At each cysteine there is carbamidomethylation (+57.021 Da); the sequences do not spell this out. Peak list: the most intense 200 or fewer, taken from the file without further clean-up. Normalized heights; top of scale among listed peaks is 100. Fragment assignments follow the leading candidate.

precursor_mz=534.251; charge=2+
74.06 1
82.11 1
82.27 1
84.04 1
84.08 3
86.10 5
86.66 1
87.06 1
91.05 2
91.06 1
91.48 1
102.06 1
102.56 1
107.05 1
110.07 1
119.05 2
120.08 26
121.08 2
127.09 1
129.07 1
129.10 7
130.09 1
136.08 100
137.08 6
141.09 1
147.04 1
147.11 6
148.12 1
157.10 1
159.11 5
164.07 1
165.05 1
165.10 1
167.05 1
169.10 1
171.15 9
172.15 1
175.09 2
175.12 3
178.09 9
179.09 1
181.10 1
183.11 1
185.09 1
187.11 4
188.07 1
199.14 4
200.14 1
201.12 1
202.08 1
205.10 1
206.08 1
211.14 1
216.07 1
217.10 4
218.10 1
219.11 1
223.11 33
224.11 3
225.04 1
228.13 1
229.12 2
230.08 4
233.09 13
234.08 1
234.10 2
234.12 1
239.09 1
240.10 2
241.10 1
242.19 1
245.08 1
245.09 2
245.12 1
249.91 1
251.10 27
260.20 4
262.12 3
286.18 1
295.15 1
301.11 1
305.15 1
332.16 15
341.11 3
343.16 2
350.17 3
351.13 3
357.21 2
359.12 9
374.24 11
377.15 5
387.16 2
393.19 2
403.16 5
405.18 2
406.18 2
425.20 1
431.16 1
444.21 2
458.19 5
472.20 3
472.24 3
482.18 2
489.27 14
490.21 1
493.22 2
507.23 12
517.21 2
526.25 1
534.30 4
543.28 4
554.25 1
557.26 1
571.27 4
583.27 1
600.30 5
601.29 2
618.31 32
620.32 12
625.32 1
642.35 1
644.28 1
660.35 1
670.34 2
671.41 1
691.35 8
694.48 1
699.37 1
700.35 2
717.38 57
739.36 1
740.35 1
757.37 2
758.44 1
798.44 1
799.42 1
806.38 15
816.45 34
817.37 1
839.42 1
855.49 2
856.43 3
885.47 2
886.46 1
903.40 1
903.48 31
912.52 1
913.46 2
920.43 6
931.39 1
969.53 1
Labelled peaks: 175.12: y1 +R, 393.19: y3 +MS, 507.23: y4 +N, 620.32: y5 +I, 691.35: y6 +A, 806.38: y7 +D, 920.43: y8 +N, 262.12: b2 +FN, 377.15: b3 +D, 245.12: y2-NH3, 490.21: y4-NH3, 903.40: y8-NH3, 245.09: b2-NH3, 431.16: b4-NH3, 234.12: a2, 86.10: Imm-L/I, 87.06: Imm-N, 120.08: Imm-F, 121.08: Imm-F isotope
Proposed peptides:
- FNDAINMSR	0.99
Elemental formula: C44H70N14O15S
Source protein: Putative adhesin (NCAV_1344, A0A2K5AS86)
Residues: 417-425
Measured neutral mass: 1066.487 Da

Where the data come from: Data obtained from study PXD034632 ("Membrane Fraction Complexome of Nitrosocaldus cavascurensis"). Source organism: Candidatus Nitrosocaldus cavascurensis. Proteins were digested with trypsin. The mass spectrometer was Q Exactive HF. These are deconvoluted peaks, so an ion of higher charge, the precursor included, can appear at its 1+ m/z.